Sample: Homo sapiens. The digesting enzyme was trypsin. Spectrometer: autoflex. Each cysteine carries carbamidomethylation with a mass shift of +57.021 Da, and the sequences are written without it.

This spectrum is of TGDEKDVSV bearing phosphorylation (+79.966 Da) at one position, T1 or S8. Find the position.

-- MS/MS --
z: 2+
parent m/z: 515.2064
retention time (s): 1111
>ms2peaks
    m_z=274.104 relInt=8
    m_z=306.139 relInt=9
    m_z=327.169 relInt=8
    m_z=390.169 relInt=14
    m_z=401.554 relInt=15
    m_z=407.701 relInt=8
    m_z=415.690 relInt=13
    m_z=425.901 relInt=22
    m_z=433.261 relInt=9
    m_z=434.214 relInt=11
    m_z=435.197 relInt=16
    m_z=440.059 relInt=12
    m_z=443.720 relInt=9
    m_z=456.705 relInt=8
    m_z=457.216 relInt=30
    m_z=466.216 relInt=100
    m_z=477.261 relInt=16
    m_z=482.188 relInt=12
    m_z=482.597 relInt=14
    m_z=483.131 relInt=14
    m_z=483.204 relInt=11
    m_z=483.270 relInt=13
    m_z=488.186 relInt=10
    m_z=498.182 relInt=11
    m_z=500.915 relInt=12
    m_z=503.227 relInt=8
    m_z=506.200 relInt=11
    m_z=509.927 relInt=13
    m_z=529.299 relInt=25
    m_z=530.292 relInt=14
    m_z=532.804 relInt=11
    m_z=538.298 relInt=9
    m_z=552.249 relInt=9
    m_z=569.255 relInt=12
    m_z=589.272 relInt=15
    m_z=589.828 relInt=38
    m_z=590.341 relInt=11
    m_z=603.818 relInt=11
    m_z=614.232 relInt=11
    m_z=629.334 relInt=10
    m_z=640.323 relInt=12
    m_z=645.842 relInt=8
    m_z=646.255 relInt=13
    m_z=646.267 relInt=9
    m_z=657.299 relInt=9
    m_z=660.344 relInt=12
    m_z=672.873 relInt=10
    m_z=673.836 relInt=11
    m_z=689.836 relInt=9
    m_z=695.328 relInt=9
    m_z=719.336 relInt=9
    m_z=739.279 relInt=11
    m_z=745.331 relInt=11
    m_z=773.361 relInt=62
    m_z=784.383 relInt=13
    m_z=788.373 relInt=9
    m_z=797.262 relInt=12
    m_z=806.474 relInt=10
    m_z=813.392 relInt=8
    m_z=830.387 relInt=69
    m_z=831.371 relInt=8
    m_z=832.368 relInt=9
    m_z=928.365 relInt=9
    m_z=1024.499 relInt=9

The modification is placed on S8, which gives TGDEKDVS[Phospho]V. With the modification on S8 there is a fit to b6 at 646.267, b7 at 745.331 and y8 at 928.365; with it on T1 there is not.

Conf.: 99%
Assigned peaks: b3 = 274.104; y8-H3PO4 2+ = 415.690; precursor-H3PO4 2+ = 466.216; precursor-H2O 2+ = 506.200; y5-H3PO4 = 529.299; b6 = 646.267; y6-NH3 = 739.279; b7 = 745.331; y7-H3PO4 = 773.361; y8-H3PO4 = 830.387; y8 = 928.365